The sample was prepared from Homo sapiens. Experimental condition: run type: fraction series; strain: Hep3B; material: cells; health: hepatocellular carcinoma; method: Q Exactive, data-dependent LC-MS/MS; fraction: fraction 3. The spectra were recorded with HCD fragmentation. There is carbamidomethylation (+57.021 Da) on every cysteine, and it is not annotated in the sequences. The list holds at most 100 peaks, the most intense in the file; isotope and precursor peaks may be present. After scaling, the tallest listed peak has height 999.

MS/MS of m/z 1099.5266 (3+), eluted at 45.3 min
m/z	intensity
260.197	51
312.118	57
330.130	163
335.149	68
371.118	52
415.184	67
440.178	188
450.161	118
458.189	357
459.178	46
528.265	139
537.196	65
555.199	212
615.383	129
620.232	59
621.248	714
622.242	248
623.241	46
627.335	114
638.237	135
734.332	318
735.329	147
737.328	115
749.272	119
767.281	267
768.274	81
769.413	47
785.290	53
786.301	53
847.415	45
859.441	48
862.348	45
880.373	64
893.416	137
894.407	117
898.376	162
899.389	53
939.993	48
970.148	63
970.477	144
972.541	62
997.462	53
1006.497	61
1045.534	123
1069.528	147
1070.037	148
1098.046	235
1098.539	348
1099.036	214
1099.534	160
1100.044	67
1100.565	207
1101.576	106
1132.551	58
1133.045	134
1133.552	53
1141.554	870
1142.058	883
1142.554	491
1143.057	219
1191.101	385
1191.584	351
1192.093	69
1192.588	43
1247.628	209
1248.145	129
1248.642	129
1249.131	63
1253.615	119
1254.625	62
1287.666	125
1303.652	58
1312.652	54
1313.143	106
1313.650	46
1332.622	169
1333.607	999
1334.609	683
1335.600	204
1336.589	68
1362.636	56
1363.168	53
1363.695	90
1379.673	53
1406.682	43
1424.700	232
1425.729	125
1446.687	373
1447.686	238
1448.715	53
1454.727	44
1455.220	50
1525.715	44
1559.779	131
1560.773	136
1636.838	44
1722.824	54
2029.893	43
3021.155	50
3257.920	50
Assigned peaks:
  260.197 y2
  371.118 b4-NH3
  415.184 int(PSTE)
  528.265 int(PSTEL)
  555.199 b6-NH3
  615.383 y5
  627.335 int(PSTELV)
  769.413 y12++
  785.290 b8-NH3
  859.441 y7
  898.376 b9-NH3
  939.993 y15++
  972.541 y8
  997.462 b10-NH3
  1069.528 y18++
  1070.037 y18++ iso1
  1132.551 y20-H2O++
  1133.045 y20-NH3++
  1133.552 y20-NH3++ iso1
  1141.554 y20++
  1142.058 y20++ iso1
  1142.554 y20++ iso2
  1143.057 y20++ iso3
  1191.101 y21++
  1247.628 y22++
  1287.666 y10
  1303.652 y23-NH3++
  1406.682 y11-H2O
  1424.700 y11
  1454.727 y26++
  1455.220 y26++ iso1
  1636.838 y13
Sequence: QDGSPSTELVSGGSDNQVIHWEIEDNQLLK isolated at M+1
Confidence: toss-up
Alternatives: Q[Deamidated]DGSPSTELVSGGSDNQVIHWEIEDNQLLK - toss-up
Species: Homo sapiens